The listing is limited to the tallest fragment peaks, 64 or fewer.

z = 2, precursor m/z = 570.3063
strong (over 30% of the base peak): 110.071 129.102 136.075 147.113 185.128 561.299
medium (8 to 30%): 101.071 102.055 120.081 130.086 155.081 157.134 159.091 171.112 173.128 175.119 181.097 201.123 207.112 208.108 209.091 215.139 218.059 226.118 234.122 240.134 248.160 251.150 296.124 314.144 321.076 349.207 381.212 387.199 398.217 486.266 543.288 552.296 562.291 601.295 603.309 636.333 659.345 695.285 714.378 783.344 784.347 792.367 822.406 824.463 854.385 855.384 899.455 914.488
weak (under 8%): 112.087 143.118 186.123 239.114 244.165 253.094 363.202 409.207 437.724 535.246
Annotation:
| m/z | ion |
|---|---|
| 129.102 | y1-H2O+ |
| 110.071 | imm H |
| 561.299 | p-H2O++ |
| 147.113 | y1+ |
| 601.295 | y5+ |
| 130.086 | y1-NH3+ |
| 714.378 | y6+ |
| 208.108 | b2-H2O+ |
| 914.488 | y8+ |
| 486.266 | y4+ |
| 209.091 | b2-NH3+ |
| 101.071 | a1+ |
| 226.118 | b2+ |
| 349.207 | y3+ |
| 636.333 | b6-H2O+ |
| 248.160 | y2+ |
| 296.124 | b3-NH3+ |
| 387.199 | b7-H2O++ |
| 409.207 | b4-NH3+ |
| 437.724 | b8-H2O++ |
Best match: QPSLLN[+0.9840]HTTK
Conf.: 0.99
Chemical formula: C49H82N14O17
Error: -0.2 ppm
Matched intensity: 44%
Neutral mass: 1138.598 Da
Stretches of unproven order: Q1-P2, S3-L4

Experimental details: The analysed material came from Homo sapiens. Sample details: material: ejaculated spermatozoa. Enzyme used for proteolysis: trypsin. Fragmentation was carried out by HCD.